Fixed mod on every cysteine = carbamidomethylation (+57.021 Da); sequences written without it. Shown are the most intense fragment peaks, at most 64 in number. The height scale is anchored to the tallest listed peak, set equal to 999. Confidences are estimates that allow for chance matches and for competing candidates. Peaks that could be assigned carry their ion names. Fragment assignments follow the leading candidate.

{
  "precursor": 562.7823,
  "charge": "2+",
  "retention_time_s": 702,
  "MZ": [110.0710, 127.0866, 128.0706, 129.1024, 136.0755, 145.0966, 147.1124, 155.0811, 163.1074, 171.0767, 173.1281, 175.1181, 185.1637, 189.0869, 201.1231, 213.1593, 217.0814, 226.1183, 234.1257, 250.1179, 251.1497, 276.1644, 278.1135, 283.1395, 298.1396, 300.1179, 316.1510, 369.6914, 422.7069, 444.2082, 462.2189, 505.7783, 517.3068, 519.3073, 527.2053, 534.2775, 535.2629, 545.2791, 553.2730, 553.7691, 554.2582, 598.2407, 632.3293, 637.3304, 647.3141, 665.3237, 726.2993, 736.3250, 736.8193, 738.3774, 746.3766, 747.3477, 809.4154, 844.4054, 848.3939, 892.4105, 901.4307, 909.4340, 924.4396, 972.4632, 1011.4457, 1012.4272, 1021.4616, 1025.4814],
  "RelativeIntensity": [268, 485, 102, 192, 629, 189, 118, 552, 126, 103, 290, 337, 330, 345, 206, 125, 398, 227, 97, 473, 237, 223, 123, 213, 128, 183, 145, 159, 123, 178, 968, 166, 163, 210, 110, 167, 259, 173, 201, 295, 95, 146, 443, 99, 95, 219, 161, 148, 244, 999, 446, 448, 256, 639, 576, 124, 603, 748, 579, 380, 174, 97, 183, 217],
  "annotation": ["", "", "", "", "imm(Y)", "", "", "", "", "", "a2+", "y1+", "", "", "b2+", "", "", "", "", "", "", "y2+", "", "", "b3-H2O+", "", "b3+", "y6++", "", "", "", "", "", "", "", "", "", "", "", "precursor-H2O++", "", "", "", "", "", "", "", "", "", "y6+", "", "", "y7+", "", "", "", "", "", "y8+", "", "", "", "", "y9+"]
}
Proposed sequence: VTDAPTYTTR
Reliability: confident
Modifications: none; Calculated monoisotopic mass: 1123.5510 Da; Share of listed intensity explained: 25%; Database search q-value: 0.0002; Source protein: CDKN2A-interacting protein (CDKN2AIP, Q9NXV6); Location: 109-118; Precursor neutral mass: 1123.550 Da; Order not shown by the fragments: P5-T8

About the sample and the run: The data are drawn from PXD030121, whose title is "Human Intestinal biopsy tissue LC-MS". Source species: Homo sapiens. Sample conditions: material: colon biopsy tissue; clinical group: severe ulcerative colitis; treatment: none (no infliximab history). Digested with trypsin. The peptide ions were fragmented by HCD; the mass spectrometer was Orbitrap Exploris 480.